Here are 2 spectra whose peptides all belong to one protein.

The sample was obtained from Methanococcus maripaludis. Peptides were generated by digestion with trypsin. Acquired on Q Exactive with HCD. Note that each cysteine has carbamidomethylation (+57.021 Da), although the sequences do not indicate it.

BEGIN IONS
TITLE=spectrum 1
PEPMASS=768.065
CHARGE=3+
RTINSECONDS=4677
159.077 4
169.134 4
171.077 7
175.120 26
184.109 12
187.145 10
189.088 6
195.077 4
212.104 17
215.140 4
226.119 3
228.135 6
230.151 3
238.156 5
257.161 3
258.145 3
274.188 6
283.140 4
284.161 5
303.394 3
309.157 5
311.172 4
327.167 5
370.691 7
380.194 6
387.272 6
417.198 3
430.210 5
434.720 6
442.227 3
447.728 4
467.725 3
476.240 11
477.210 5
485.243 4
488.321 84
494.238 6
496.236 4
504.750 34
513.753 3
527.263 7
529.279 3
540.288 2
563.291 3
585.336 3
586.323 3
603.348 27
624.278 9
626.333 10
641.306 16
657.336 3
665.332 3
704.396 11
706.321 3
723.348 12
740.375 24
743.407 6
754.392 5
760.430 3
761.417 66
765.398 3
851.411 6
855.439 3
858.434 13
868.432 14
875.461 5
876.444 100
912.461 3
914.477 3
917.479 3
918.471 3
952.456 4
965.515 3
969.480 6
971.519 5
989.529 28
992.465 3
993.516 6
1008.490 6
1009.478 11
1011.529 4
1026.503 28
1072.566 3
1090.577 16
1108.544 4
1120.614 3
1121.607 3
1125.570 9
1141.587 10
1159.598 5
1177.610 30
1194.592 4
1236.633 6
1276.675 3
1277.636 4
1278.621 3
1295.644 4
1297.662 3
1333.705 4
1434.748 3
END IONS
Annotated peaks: 175.120 = y1 +R; 274.188 = y2 +V; 387.272 = y3 +L; 488.321 = y4 +T; 603.348 = y5 +N[Deamidated]; 704.396 = y6 +T; 761.417 = y7 +G; 876.444 = y8 +D; 989.529 = y9 +I; 1090.577 = y10 +T; 1177.610 = y11 +S; 1276.675 = y12 +V; 1333.705 = y13 +G; 1434.748 = y14 +T; 212.104 = b2 +NP; 309.157 = b3 +P; 494.238 = b5 +NA; 641.306 = b6 +F; 740.375 = b7 +V; 868.432 = b8 +Q; 969.480 = b9 +T; 1026.503 = b10 +G; 1125.570 = b11 +V; 257.161 = y2-NH3; 585.336 = y5-H2O; 586.323 = y5-NH3; 743.407 = y7-H2O; 858.434 = y8-H2O; 430.210 = y8-NH3++; 971.519 = y9-H2O; 1072.566 = y10-H2O; 1159.598 = y11-H2O; 195.077 = b2-NH3; 477.210 = b5-NH3; 624.278 = b6-NH3; 723.348 = b7-NH3; 851.411 = b8-NH3; 952.456 = b9-NH3; 1008.490 = b10-H2O; 1009.478 = b10-NH3; 1108.544 = b11-NH3; 1194.592 = b12-H2O; 1295.644 = b13-H2O; 184.109 = a2; 159.077 = internal TG; 171.077 = internal ST-H2O; 187.145 = internal TI-CO; 189.088 = internal ST; 215.140 = internal TI; 228.135 = internal VQ; 258.145 = internal TGV; 283.140 = internal PNA; 380.194 = internal PPNA; 417.198 = internal STID; 527.263 = internal PPNAF; 529.279 = internal PNAFV; 626.333 = internal PPNAFV; 657.336 = internal PNAFVQ
Peptide candidates:
* NPPNAFVQTGVSTIDGTN[Deamidated]TLVR, 0.98

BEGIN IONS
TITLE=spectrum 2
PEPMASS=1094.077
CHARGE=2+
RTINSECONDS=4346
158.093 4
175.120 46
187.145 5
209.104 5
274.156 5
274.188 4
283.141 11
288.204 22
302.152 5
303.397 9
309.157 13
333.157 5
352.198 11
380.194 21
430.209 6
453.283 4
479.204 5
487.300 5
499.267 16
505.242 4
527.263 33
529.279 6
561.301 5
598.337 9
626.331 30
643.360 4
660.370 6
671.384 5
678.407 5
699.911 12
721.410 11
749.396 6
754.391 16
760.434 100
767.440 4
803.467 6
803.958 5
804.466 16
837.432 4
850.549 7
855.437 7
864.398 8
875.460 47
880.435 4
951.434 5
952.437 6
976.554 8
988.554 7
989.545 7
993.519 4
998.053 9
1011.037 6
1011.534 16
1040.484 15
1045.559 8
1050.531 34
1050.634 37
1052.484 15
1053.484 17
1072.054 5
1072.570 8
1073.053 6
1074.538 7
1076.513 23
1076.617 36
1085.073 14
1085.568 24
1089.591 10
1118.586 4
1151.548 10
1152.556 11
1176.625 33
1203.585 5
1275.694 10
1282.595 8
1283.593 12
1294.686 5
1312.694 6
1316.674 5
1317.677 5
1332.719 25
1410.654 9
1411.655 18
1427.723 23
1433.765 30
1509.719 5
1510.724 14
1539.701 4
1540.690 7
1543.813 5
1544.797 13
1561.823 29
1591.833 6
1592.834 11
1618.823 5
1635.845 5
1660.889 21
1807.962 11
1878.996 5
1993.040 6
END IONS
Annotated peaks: 175.120 = y1 +R; 274.188 = y2 +V; 760.434 = y7; 875.460 = y8 +D; 988.554 = y9 +I; 1089.591 = y10 +T; 1176.625 = y11 +S; 1275.694 = y12 +V; 1332.719 = y13 +G; 1433.765 = y14 +T; 1561.823 = y15 +Q; 1660.889 = y16 +V; 1807.962 = y17 +F; 1878.996 = y18 +A; 1993.040 = y19 +N; 1045.559 = y20++ +P; 309.157 = b3 +PPN; 380.194 = b4 +A; 527.263 = b5 +F; 626.331 = b6 +V; 754.391 = b7 +Q; 855.437 = b8 +T; 1011.534 = b10 +GV; 1312.694 = b13 +STI; 1427.723 = b14 +D; 158.093 = y1-NH3; 1072.570 = y10-NH3; 1543.813 = y15-H2O; 1544.797 = y15-NH3; 837.432 = b8-H2O; 993.519 = b10-H2O; 1294.686 = b13-H2O; 352.198 = a4; 499.267 = a5; 598.337 = a6; 1085.073 = precursor-H2O++; 1085.568 = precursor-NH3++; 283.141 = internal PNA; 333.157 = internal NAF; 430.209 = internal PNAF; 529.279 = internal PNAFV
Peptide candidates:
* PPNAFVQTGVSTIDGTNTLVR, 0.99

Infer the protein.
A-type ATP synthase subunit B (atpB, Q6LYE6).

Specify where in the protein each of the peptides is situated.
NPPNAFVQTGVSTIDGTNTLVR (127-148), PPNAFVQTGVSTIDGTNTLVR (128-148).

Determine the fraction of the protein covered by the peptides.
5% (22 of 462 residues).